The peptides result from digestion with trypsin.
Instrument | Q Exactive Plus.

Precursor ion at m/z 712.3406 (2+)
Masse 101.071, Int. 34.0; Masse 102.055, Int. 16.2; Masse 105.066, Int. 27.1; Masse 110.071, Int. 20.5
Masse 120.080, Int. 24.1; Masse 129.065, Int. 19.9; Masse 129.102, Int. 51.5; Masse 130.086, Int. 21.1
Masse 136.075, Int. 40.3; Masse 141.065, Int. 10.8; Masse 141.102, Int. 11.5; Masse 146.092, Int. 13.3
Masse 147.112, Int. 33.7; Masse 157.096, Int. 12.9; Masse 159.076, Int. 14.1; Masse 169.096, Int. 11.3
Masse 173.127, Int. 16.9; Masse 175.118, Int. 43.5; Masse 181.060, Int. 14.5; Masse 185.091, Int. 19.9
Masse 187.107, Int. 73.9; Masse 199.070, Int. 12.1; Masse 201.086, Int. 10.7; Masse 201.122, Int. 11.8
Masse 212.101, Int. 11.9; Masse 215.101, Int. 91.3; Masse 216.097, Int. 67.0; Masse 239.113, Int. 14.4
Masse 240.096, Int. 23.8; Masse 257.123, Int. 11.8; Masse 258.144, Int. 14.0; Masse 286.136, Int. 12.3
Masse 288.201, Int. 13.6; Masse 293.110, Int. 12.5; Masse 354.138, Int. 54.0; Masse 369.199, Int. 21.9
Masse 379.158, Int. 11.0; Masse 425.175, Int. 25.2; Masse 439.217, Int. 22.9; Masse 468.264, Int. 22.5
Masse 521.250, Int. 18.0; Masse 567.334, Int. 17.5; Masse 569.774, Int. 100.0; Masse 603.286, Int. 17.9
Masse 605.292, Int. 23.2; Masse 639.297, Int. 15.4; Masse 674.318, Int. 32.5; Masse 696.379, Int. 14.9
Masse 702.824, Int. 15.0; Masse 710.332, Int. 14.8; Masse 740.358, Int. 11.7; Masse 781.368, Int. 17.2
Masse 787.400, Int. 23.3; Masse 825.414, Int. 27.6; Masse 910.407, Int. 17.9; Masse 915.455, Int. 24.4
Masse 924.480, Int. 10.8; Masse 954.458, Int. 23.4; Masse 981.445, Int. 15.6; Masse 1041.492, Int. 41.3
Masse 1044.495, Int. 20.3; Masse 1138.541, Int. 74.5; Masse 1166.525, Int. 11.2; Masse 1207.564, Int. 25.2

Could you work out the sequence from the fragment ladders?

Taking the precursor at m/z 712.3406 with its charge of 2+, we get a neutral mass of 1422.667 Da.

In the y series, reading runs from the C-terminus and begins at water plus a proton (19.018):
y1 175.118: +156.100 = R
y2 369.199: +194.081 = H(+57.02)
y3 468.264: +99.065 = V
y4 567.334: +99.070 = V
y5 696.379: +129.045 = E
y6 825.414: +129.035 = E
y7 954.458: +129.044 = E
y8 1041.492: +87.034 = S
y9 1138.541: +97.049 = P
From the final y ion to the full peptide (MH+): 285.13 = a mass that would fit E + R, or V + W

Series: b; read from: N-terminus; start: a proton (1.007):
b2 215.101: +214.094 = a mass that would fit D + V
b3 286.136: +71.035 = A

Partial sequence: [gap 214.094]APSEEEVVH(cam)R.

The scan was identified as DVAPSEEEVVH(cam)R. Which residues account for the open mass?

214.094 = DV (calculated 214.095)
Total: 1422.674 Da calculated, 1422.667 Da from the precursor.

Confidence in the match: probable
Identified fragments:
102.055 imm. E
110.071 imm. H
175.118 y(1)
187.107 a(2)
215.101 b(2)
258.144 a(3)
286.136 b(3)
369.199 y(2)
468.264 y(3)
521.250 y(8)^2
567.334 y(4)
569.774 y(9)^2
605.292 y(10)^2
696.379 y(5)
825.414 y(6)
954.458 y(7)
1041.492 y(8)
1138.541 y(9)